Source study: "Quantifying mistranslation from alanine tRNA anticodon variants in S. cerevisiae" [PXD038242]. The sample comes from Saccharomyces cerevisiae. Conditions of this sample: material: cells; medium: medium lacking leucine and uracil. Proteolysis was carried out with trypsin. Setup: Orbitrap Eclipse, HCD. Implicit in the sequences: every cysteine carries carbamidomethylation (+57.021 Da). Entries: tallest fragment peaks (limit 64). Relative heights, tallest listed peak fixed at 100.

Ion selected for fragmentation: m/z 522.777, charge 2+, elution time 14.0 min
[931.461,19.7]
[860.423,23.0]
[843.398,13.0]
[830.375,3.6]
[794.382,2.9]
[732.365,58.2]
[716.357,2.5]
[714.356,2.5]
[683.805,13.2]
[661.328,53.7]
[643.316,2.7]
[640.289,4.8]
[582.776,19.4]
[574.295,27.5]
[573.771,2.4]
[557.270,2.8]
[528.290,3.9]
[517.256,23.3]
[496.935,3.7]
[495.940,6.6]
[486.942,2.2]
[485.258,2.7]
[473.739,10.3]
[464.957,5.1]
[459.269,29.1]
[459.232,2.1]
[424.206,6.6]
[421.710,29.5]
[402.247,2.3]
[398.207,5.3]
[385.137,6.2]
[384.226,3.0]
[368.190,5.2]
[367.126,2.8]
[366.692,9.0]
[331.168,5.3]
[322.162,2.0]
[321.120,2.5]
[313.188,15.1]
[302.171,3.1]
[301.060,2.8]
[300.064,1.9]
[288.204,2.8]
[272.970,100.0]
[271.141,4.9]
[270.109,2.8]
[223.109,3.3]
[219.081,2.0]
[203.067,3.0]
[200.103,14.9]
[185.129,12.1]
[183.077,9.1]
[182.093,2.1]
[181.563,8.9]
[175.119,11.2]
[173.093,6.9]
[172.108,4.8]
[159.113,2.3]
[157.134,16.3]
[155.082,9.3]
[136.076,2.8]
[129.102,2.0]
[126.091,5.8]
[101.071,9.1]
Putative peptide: IAQASN(deam)GNLR [0.99]
Elemental formula: C42H73N15O16 | Calculated mass: 1043.5360 Da | Intensity explained: 54% | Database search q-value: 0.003 | Protein's organism: Saccharomyces cerevisiae | Neutral mass: 1043.539 Da
Assigned peaks: imm Q (101.07), a2 (157.13), int(AQ-CO) (172.11), y1 (175.12), b2 (185.13), int(AQ) (200.10), int(SN(deam)) (203.07), int(AQA) (271.14), y2 (288.20), b3 (313.19), y6-H2O^2 (322.16), y6^2 (331.17), b4 (384.23), y3 (402.25), y8-H2O^2 (421.71), y4 (459.27), y5-NH3 (557.27), y5 (574.30), y6 (661.33), y7-H2O (714.36), y7 (732.37), y8-NH3 (843.40), y8 (860.42), y9 (931.46)